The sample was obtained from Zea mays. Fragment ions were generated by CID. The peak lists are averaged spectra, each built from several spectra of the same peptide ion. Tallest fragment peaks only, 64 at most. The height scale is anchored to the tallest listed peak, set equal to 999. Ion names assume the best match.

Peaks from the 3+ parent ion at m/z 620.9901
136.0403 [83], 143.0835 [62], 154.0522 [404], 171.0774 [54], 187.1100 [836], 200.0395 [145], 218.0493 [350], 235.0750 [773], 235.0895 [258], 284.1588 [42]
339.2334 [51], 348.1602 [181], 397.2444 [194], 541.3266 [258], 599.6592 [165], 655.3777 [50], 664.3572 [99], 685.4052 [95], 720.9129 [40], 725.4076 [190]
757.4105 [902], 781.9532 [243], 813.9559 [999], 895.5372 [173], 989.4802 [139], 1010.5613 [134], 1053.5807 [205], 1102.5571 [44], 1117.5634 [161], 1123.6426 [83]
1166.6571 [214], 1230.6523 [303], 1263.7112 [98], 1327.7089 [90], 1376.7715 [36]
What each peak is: [(187.11, "y2 +PA"), (397.24, "y4 +PL"), (541.33, "y10++"), (655.38, "y12++ +ID"), (757.41, "y14++ +GM[Oxidation]"), (813.96, "y15++ +I"), (235.08, "b2 +SM[Oxidation]"), (348.16, "b3 +I"), (725.41, "y14-CH4SO++"), (781.95, "y15-CH4SO++"), (171.08, "b2-CH4SO"), (284.16, "b3-CH4SO"), (599.66, "precursor-CH4SO+++")]
Interpretation: SM[Oxidation]IGM[Oxidation]IDGRTELKPLPA 90%
Modifications: oxidation on M2 and oxidation on M5
Molecular formula: C79H137N21O26S2
Calculated monoisotopic mass: 1859.9485 Da
Intensity explained: 60%
Residues whose order the peaks leave open: S1-M2, G4-M5, I6-D7, G8-K13, P14-L15, P16-A17